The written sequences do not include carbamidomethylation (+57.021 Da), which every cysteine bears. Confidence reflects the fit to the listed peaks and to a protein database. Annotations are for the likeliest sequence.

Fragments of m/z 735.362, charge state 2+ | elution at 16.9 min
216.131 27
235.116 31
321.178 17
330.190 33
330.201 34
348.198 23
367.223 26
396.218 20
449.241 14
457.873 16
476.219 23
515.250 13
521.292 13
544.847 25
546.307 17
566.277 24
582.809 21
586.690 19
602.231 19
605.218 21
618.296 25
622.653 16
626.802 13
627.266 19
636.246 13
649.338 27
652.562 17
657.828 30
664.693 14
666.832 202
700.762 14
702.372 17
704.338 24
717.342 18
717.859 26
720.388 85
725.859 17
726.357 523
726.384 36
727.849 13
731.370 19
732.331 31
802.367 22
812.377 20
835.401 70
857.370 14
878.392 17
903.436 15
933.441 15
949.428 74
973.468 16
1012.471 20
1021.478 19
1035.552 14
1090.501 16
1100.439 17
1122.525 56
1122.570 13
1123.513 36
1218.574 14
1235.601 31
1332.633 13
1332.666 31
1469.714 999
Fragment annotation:
- 216.131: y2-H2O
- 235.116: b2
- 321.178: y3
- 330.190: b3-H2O
- 348.198: b3
- 449.241: b4
- 521.292: y5
- 566.277: b11-H2O²⁺
- 618.296: y12²⁺
- 657.828: y13-H2O²⁺
- 666.832: y13²⁺
- 702.372: y7-H2O
- 720.388: y7
- 726.357: parent-H2O²⁺
- 732.331: b7-H2O
- 835.401: y8
- 878.392: b8
- 949.428: b9
- 1021.478: y10
- 1122.525: y11
- 1218.574: b12-H2O
- 1235.601: y12
- 1332.666: y13
- 1469.714: parent
Peptide candidates:
  HPLTADDQALSSSK, 99%
Theoretical neutral mass: 1468.7158 Da; Explained intensity: 76%; Backbone bonds with an ion: 9 of 13; Observed mass: 1468.709 Da

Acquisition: The sample material stems from Bos taurus. The proteins had been digested by trypsin. Spectrometer: timsTOF Pro.